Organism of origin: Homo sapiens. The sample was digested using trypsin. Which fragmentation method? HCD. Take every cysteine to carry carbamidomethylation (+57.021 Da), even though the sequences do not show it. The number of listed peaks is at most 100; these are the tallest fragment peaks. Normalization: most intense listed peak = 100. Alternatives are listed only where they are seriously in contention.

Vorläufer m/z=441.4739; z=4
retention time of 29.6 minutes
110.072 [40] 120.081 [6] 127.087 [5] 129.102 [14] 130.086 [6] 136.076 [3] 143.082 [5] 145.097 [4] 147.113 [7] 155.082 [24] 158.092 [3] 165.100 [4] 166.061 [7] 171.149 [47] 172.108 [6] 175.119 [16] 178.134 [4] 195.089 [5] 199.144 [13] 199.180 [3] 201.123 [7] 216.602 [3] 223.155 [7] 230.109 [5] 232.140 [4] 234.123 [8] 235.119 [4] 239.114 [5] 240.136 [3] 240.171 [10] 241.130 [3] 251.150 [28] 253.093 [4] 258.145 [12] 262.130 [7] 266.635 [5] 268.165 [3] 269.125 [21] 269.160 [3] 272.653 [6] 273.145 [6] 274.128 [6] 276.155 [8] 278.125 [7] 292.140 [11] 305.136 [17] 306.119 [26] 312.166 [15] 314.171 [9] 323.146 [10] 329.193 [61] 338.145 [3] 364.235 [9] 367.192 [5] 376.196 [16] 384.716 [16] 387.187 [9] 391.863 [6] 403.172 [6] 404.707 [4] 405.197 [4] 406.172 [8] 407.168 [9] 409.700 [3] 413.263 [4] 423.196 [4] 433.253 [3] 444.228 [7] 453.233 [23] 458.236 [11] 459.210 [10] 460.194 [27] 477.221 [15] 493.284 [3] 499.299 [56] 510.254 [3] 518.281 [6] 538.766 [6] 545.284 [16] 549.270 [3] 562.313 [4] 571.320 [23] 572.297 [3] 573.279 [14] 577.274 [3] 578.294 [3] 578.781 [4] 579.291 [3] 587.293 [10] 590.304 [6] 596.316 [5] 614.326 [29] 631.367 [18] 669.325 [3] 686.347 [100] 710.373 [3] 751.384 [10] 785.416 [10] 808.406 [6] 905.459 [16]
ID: QGHPGIPGNPGHN(+0.98)GLPGR - 0.99
Chemical formula: C75H115N27O23; Calculated monoisotopic mass: 1761.8659 Da; Precursor error: +0.3 ppm; Measured neutral mass: 1761.866 Da; Order not fixed by the main ion series: Q1-H3, P4-G5, G14-L15
Assigned peaks: 175.119 = y1 | 232.140 = y2 | 329.193 = y3 | 165.100 = y3++ | 499.299 = y5 | 614.326 = y6 | 751.384 = y7 | 376.196 = y7++ | 808.406 = y8 | 404.707 = y8++ | 905.459 = y9 | 453.233 = y9++ | 510.254 = y10++ | 538.766 = y11++ | 587.293 = y12++ | 391.863 = y12+++ | 323.146 = b3 | 477.221 = b5 | 239.114 = b5++ | 590.304 = b6 | 312.166 = y3-NH3 | 578.781 = y12-NH3++ | 305.136 = b3-H2O | 306.119 = b3-NH3 | 403.172 = b4-NH3 | 459.210 = b5-H2O | 460.194 = b5-NH3 | 230.109 = b5-H2O++ | 572.297 = b6-H2O | 573.279 = b6-NH3 | 158.092 = a2 | 562.313 = a6 | 127.087 = int. PG-CO | 155.082 = int. PG | 195.089 = int. GH | 235.119 = int. HP | 253.093 = int. HN(+0.98) | 268.165 = int. PGI | 269.125 = int. PGN | 292.140 = int. GHP | 407.168 = int. PGHN(+0.98) | 423.196 = int. HN(+0.98)GL | 577.274 = int. PGHN(+0.98)GL | 110.072 = imm(H)